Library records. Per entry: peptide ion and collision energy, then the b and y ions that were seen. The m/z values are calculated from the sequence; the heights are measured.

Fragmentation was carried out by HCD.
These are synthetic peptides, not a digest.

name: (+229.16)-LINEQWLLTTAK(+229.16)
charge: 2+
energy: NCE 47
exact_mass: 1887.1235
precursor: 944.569
mz_values: [343.2543, 376.2757, 447.3128, 456.3383, 548.3605, 570.3813, 649.4082, 699.4238, 762.4922, 827.4824, 875.5764, 1013.5618]
intensity_values: [100, 30, 17, 30, 11, 32, 11, 34, 7, 32, 4, 7]
label: ["b1", "y1", "y2", "b2", "y3", "b3", "y4", "b4", "y5", "b5", "y6", "b6"]

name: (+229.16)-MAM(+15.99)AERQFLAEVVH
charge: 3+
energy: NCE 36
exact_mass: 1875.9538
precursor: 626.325
mz_values: [156.0768, 255.1452, 354.2136, 361.2107, 432.2478, 468.2357, 532.2650, 554.2933, 579.2832, 605.7991, 650.3203, 662.3412, 697.8597, 762.3810, 811.9152, 861.4495]
intensity_values: [100, 14, 2, 3, 2, 1, 1, 1, 1, 5, 1, 5, 10, 43, 13, 3]
label: ["y1", "y2", "y3", "b1", "b2", "b6++", "b7++", "y5", "b3", "b8++", "b4", "b9++", "b10++", "b11++", "b12++", "b13++"]

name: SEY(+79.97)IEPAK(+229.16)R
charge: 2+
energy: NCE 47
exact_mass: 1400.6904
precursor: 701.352
mz_values: [175.1190, 217.0819, 350.7370, 415.2583, 460.1116, 471.8003, 532.3768, 573.1956, 593.3152, 603.4139, 700.4667, 829.5093, 942.5934]
intensity_values: [63, 100, 52, 6, 97, 2, 3, 6, 2, 2, 29, 7, 5]
label: ["y1", "b2", "y4++", "y5++", "b3", "y6++", "y2", "b4", "y7++", "y3", "y4", "y5", "y6"]

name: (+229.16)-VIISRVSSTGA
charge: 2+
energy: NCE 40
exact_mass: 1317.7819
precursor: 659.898
mz_values: [147.0764, 248.1241, 329.2386, 335.1561, 399.7736, 442.3227, 449.3078, 492.8238, 521.2566, 536.3398, 555.4067, 586.8636, 615.3744, 642.4388, 677.3577, 764.3897, 798.5399, 877.4738, 990.5579]
intensity_values: [18, 20, 100, 4, 31, 78, 2, 6, 3, 5, 62, 4, 11, 21, 5, 13, 2, 26, 53]
label: ["y2", "y3", "b1", "y4", "b5++", "b2", "b6++", "b7++", "y6", "b8++", "b3", "b9++", "b10++", "b4", "y7", "y8", "b5", "y9", "y10"]

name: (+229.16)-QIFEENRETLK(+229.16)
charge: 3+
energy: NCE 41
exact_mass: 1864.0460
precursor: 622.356
mz_values: [120.0811, 358.2288, 376.2757, 438.2792, 471.3128, 489.3598, 495.3007, 559.8220, 573.8089, 590.4075, 618.3813, 624.3433, 638.3302, 688.8540, 697.8775, 719.4501, 745.3961, 747.4238, 754.4196, 876.4664, 990.5094, 1247.6793, 1394.7477]
intensity_values: [19, 100, 71, 5, 71, 40, 42, 23, 8, 48, 45, 9, 3, 4, 16, 41, 2, 49, 29, 28, 11, 3, 4]
label: ["immonium F", "b1", "y1", "y5++", "b2", "y2", "y6++", "y7++", "b7++", "y3", "b3", "y8++", "b8++", "b9++", "y9++", "y4", "b10++", "b4", "y10++", "b5", "b6", "y8", "y9"]

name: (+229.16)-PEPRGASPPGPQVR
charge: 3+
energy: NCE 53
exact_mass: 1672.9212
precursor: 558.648
mz_values: [175.1190, 250.1530, 274.1874, 327.1901, 327.2230, 355.2133, 375.7165, 383.7241, 402.2459, 419.2426, 456.2656, 462.7587, 499.2987, 511.2850, 553.3184, 556.3202, 559.8114, 588.3221, 609.8387, 653.3729, 709.4194, 750.4257, 837.4577, 908.4948, 924.5101, 965.5163, 1175.6371]
intensity_values: [90, 3, 12, 10, 3, 13, 9, 5, 4, 8, 100, 45, 16, 9, 5, 23, 7, 14, 5, 37, 2, 26, 6, 5, 2, 10, 1]
label: ["y1", "y4++", "y2", "y6++", "b1", "b4++", "y7++", "b5++", "y3", "b6++", "b2", "b7++", "y4", "b8++", "b3", "y5", "b9++", "b10++", "y12++", "y6", "b4", "y7", "y8", "y9", "b7", "y10", "b10"]

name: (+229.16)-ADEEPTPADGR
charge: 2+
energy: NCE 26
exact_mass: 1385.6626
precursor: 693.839
mz_values: [175.1190, 232.1404, 301.2073, 416.2343, 515.2573, 545.2769, 674.3195, 713.3577, 842.4003, 872.4199, 971.4429, 1040.5098, 1086.4698, 1155.5367, 1212.5582]
intensity_values: [4, 100, 6, 22, 4, 11, 30, 28, 7, 15, 19, 4, 6, 87, 2]
label: ["y1", "y2", "b1", "b2", "y5", "b3", "b4", "y7", "y8", "b6", "y9", "b8", "y10", "b9", "b10"]